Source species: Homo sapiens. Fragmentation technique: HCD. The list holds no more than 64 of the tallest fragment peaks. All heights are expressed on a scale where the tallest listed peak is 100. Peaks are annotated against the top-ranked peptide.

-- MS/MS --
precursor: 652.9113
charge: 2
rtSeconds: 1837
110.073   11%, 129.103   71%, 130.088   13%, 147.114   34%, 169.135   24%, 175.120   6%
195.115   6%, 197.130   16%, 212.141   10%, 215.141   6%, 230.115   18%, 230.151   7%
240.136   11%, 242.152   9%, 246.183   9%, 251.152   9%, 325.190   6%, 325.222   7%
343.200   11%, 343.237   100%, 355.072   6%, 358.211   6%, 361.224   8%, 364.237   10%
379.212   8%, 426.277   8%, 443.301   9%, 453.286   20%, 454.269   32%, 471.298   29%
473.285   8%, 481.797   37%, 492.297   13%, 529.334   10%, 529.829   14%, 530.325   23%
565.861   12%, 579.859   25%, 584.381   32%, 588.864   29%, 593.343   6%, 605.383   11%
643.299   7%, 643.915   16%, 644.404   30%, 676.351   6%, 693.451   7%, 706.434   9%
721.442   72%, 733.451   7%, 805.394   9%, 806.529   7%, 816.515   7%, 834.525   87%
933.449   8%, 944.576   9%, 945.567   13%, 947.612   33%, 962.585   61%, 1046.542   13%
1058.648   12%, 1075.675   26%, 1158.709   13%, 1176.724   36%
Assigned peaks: 147.11 is y1, 246.18 is y2, 343.24 is y3, 947.61 is y8, 1075.68 is y9, 1176.72 is y10, 588.86 is y10(2+), 230.15 is b2, 358.21 is b3, 471.30 is b4, 584.38 is b5, 721.44 is b6, 361.22 is b6(2+), 834.53 is b7, 962.59 is b8, 481.80 is b8(2+), 530.33 is b9(2+), 1158.71 is b10, 579.86 is b10(2+), 129.10 is y1-18, 130.09 is y1-17, 1058.65 is y9-17, 529.83 is y9-17(2+), 212.14 is b2-18, 453.29 is b4-18, 454.27 is b4-17, 816.52 is b7-18, 944.58 is b8-18, 945.57 is b8-17, 473.29 is b8-17(2+), 443.30 is a4, 693.45 is a6, 806.53 is a7, 644.40 is p-17(2+), 169.14 is PV-28 internal, 197.13 is PV internal, 230.12 is TQ internal, 242.15 is QI internal, 251.15 is LH internal, 325.19 is QPV internal, 343.20 is TQI internal, 364.24 is ILH internal, 379.21 is HIQ internal, 492.30 is QILH internal, 110.07 is immonium H
Putative peptide: KTQILHIQPVK
Assignment confidence: almost certain, 99%
PTMs: none
Formula: C60H105N17O15
Matched intensity: 87%
Cleavages seen: 10 of 10
Species: Homo sapiens